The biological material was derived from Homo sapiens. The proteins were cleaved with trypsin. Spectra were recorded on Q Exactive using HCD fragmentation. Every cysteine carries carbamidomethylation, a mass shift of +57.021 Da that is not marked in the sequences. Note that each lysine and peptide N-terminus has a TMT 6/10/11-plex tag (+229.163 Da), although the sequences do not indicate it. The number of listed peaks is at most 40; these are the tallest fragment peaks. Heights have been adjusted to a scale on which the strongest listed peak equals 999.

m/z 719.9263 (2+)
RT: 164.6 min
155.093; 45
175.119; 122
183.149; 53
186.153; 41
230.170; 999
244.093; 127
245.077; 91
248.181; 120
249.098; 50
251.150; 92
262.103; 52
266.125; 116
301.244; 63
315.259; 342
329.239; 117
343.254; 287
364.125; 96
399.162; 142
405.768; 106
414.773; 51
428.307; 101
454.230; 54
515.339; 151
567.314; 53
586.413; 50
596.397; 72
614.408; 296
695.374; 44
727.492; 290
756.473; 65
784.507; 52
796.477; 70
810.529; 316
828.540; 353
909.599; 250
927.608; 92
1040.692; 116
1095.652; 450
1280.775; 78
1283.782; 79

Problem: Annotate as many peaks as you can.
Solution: whole tag 230.170, y2-H2O 244.093, y2-NH3 245.077, internal LH 251.150, y2 262.103, internal HQ 266.125, a1 301.244, b1 329.239, y3 399.162, b2 428.307, b3 515.339, a4 586.413, b4-H2O 596.397, b4 614.408, b5 727.492, b6-H2O 810.529, b6 828.540, b7-H2O 909.599, b7 927.608, b8 1040.692

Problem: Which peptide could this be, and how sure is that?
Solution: VVSVLTVLHQD, 99%

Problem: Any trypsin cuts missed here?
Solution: None.

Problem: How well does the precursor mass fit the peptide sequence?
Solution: Taking 719.9270 as the calculated m/z, the error equals -1.0 ppm.